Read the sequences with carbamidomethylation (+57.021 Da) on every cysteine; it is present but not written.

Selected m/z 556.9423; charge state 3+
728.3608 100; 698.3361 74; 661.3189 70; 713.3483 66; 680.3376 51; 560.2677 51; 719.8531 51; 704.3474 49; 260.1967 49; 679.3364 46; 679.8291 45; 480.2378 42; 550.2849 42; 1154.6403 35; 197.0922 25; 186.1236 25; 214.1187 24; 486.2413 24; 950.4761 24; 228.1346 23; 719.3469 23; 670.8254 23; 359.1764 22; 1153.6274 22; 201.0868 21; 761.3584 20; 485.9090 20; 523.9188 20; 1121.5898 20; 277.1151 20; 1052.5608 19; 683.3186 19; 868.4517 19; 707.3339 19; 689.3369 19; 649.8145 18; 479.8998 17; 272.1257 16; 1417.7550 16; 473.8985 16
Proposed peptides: unknown

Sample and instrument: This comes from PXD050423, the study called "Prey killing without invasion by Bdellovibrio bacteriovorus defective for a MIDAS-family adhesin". Recorded for this sample: organism: Escherichia coli prey with Bdellovibrio bacteriovorus predator; strain: B. bacteriovorus HD100 Δbd0875 on E. coli S17-1; material: empty bdelloplasts enriched by Percoll gradient; genotype: predator deletion of bd0875 (MIDAS adhesin). Cleaved with trypsin. Recorded with HCD fragmentation (instrument: Q Exactive).